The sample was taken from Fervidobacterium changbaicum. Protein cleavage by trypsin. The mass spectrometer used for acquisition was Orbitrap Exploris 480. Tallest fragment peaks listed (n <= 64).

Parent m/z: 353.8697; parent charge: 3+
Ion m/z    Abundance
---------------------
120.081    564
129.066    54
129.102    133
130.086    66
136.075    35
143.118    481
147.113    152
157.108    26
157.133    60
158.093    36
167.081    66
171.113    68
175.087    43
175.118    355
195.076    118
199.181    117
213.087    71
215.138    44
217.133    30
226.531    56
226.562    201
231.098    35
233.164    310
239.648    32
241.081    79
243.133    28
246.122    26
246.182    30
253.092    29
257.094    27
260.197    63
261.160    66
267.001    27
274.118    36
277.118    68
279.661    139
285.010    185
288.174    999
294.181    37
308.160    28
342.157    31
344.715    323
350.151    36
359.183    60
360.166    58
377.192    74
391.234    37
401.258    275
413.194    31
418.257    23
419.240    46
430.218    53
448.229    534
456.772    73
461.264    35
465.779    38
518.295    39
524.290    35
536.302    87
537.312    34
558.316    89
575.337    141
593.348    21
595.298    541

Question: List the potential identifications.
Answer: EELLPFRR, 0.99

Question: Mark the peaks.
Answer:
mz,ion
120.081,imm(F)
157.108,y1-H2O+
158.093,y1-NH3+
175.118,y1+
215.138,internal EL-CO
231.098,a2+
239.648,y3++
241.081,b2-H2O+
243.133,internal EL
279.661,y4-NH3++
288.174,y4++
344.715,y5++
401.258,y6++
456.772,y7-H2O++
461.264,y3-NH3+
465.779,y7++
558.316,y4-NH3+
575.337,y4+

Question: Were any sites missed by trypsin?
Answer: 1 in total, after R7.

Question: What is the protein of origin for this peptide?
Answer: Dipeptide ABC transporter ATP-binding protein (CBS1_06670, A0ABX5QSE5), residues 89 to 96.